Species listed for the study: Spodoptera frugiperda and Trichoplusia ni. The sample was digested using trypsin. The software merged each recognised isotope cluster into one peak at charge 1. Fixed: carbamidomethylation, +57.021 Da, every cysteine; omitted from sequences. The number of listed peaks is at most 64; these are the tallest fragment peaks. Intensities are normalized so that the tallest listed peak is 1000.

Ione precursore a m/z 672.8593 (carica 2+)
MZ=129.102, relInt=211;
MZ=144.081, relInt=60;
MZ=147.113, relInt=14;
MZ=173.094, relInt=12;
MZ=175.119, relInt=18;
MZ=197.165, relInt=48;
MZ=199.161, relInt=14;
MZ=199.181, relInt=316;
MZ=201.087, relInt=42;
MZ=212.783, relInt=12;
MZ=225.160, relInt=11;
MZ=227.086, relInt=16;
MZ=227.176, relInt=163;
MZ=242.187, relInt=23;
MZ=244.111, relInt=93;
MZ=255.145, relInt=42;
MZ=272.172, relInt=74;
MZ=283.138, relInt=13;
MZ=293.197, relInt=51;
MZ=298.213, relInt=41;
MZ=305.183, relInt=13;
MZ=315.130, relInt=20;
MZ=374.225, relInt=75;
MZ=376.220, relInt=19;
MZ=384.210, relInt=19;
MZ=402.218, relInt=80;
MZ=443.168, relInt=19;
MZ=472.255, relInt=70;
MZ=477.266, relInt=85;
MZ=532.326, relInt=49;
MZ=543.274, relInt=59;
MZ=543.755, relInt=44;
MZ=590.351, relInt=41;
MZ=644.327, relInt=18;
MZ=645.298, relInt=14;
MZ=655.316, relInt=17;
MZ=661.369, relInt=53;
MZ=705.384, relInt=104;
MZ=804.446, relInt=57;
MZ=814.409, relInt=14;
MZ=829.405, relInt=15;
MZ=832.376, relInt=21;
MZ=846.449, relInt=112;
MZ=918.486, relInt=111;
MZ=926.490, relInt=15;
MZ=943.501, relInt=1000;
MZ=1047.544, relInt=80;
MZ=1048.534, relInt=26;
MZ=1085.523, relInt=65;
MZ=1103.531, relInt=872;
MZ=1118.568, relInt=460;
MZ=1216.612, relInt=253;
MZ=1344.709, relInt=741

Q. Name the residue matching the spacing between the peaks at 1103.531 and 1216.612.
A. The match is leucine or isoleucine (L/I): gap 113.081, residue mass 113.084.

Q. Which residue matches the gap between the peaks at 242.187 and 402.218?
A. The separation is 160.031, consistent with cysteine (C) with carbamidomethylation at residue mass 160.031.

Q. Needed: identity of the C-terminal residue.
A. R (arginine).

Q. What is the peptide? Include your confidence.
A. {"KICPGQEFLPR": 0.99}

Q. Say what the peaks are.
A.
mz,ion
943.501,y8
1103.531,y9
1344.709,prec
1216.612,y10
846.449,y7
402.218,b3
374.225,a3
272.172,y2
472.255,y8++
1085.523,y9-H2O
661.369,y5
532.326,y4
543.755,y9-NH3++
255.145,y2-NH3
242.187,b2
315.130,internal GQE
443.168,internal CPGQ
384.210,b3-H2O
175.119,y1
283.138,internal PGQ
225.160,b2-NH3

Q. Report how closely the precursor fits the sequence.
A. The deviation from the calculated m/z of 672.8583 is +1.5 ppm.

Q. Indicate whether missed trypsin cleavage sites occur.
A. 1 (after K1).